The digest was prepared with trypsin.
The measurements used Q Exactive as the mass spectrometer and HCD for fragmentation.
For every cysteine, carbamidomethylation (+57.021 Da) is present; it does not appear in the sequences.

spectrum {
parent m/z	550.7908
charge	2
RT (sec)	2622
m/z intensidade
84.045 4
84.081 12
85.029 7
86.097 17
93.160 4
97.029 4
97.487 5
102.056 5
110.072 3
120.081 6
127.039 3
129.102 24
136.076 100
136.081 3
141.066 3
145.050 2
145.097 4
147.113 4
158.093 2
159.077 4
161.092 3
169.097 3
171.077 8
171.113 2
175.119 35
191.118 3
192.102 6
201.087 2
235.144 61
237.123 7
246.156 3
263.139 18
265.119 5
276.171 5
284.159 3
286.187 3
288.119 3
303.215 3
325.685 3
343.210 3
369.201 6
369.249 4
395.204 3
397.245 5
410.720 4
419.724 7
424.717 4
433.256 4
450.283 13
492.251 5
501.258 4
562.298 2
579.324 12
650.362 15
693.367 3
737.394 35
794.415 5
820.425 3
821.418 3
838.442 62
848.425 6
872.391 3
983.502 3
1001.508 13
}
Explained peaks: 175.119: y1+ +R, 303.215: y2+ +K, 450.283: y3+ +F, 579.324: y4+ +E, 650.362: y5+ +A, 325.685: y5++, 737.394: y6+ +S, 369.201: y6++, 838.442: y7+ +T, 419.724: y7++, 1001.508: y8+ +Y, 501.258: y8++, 263.139: b2+ +VY, 158.093: y1-NH3+, 286.187: y2-NH3+, 433.256: y3-NH3+, 562.298: y4-NH3+, 820.425: y7-H2O+, 821.418: y7-NH3+, 410.720: y7-H2O++, 983.502: y8-H2O+, 492.251: y8-H2O++, 235.144: a2+, 141.066: SA-H2O internal, 159.077: SA internal, 201.087: AE internal, 237.123: YT-CO internal, 265.119: YT internal, 276.171: FK internal, 288.119: SAE internal, 84.045: imm. E-H2O, 84.081: imm. K-NH3, 102.056: imm. E, 120.081: imm. F, 136.076: imm. Y
Candidate peptides:
1. VYTSAEFKR, 99%
Mods: none; Elemental formula: C50H77N13O15; Monoisotopic mass: 1099.5662 Da; Mass error: +0.8 ppm; Order not fixed by the main ion series: none